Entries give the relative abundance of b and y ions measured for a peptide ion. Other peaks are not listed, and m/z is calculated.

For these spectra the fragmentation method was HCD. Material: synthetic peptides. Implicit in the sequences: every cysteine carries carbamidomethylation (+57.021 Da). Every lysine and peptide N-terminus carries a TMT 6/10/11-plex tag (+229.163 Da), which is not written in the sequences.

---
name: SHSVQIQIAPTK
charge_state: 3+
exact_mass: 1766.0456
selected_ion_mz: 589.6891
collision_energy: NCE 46
m_z: [227.634,271.150,287.692,317.202,320.684,376.276,384.714,441.256,454.261,477.323,505.285,541.293,574.376,640.362,645.413,657.403,758.497,768.420,881.504,1009.563]
RelativeIntensity: [16,43,10,12,20,52,100,9,30,33,2,50,70,44,24,5,4,28,6,3]
label: ["b2²⁺","b3²⁺","y3²⁺","b1","b4²⁺","y1","b5²⁺","b6²⁺","b2","y2","b7²⁺","b3","y3","b4","y4","y10²⁺","y5","b5","b6","b7"]

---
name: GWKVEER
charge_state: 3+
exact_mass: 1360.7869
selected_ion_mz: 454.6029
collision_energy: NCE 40
m_z: [175.119,287.192,304.162,415.768,433.204,445.269,465.302,473.271,529.824,532.273,538.309,594.345]
RelativeIntensity: [100,9,73,50,4,10,17,11,38,8,7,22]
label: ["y1","b1","y2","b3²⁺","y3","y5²⁺","b4²⁺","b2","b5²⁺","y4","y6²⁺","b6²⁺"]

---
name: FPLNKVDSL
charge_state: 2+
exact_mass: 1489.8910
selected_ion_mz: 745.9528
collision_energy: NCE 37
m_z: [219.134,377.239,474.291,529.842,557.837,579.376,587.375,636.889,680.405,701.418,790.487,904.530,1017.614,1114.667]
RelativeIntensity: [3,100,4,17,8,14,4,98,11,5,6,12,4,60]
label: ["y2","b1","b2","b5²⁺","y8²⁺","b6²⁺","b3","b7²⁺","b8²⁺","b4","y5","y6","y7","y8"]

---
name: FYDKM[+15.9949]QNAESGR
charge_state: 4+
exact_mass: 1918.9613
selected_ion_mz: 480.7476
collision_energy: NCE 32
m_z: [175.119,232.140,319.172,448.215,506.797,519.252,540.302,580.315,633.295,655.329,761.354]
RelativeIntensity: [42,19,78,100,100,93,39,26,65,31,37]
label: ["y1","y2","y3","y4","b4²⁺","y5","b2","b5²⁺","y6","b3","y7"]

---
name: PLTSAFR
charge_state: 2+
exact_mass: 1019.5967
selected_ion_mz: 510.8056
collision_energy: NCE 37
m_z: [175.119,322.187,327.223,393.224,440.307,480.257,541.355,581.304,628.387,694.388,699.424,846.492]
RelativeIntensity: [100,3,2,4,26,6,18,16,40,13,61,33]
label: ["y1","y2","b1","y3","b2","y4","b3","y5","b4","y6","b5","b6"]

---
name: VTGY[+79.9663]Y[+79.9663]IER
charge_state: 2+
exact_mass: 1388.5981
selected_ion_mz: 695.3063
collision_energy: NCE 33
m_z: [175.119,304.162,329.239,417.246,430.286,487.308,660.275,730.337,960.326,973.367,1061.374,1086.451,1215.494]
RelativeIntensity: [100,21,69,5,23,7,5,22,13,23,34,16,23]
label: ["y1","y2","b1","y3","b2","b3","y4","b4","y6","b5","y7","b6","b7"]

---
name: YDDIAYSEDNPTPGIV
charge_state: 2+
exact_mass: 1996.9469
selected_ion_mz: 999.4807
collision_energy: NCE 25
m_z: [231.170,288.192,385.245,486.292,508.260,583.345,623.287,697.388,736.371,807.409,941.457,970.472,1028.490,1057.504,1186.547,1191.553,1301.573,1415.616,1512.669,1613.717]
RelativeIntensity: [6,2,100,1,2,12,5,1,8,15,2,22,1,4,4,1,12,32,1,35]
label: ["y2","y3","y4","y5","b2","y6","b3","y7","b4","b5","y9","b6","y10","b7","b8","y11","b9","b10","b11","b12"]

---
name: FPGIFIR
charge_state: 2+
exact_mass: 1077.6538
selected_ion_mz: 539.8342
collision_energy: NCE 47
m_z: [175.119,288.203,377.239,435.271,474.291,531.313,548.355,605.377,644.397,702.430,791.465]
RelativeIntensity: [100,12,83,10,6,75,3,8,41,37,7]
label: ["y1","y2","b1","y3","b2","b3","y4","y5","b4","y6","b5"]

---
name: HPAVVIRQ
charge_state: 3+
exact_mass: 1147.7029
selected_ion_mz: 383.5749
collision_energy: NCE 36
m_z: [147.076,184.118,232.645,268.163,303.178,317.697,367.229,416.262,464.282,515.330,535.319,614.398,634.387,685.436,782.488]
RelativeIntensity: [3,7,5,8,4,1,100,13,2,26,9,27,3,23,3]
label: ["y1","b1²⁺","b2²⁺","b3²⁺","y2","b4²⁺","b1","y3","b2","y4","b3","y5","b4","y6","y7"]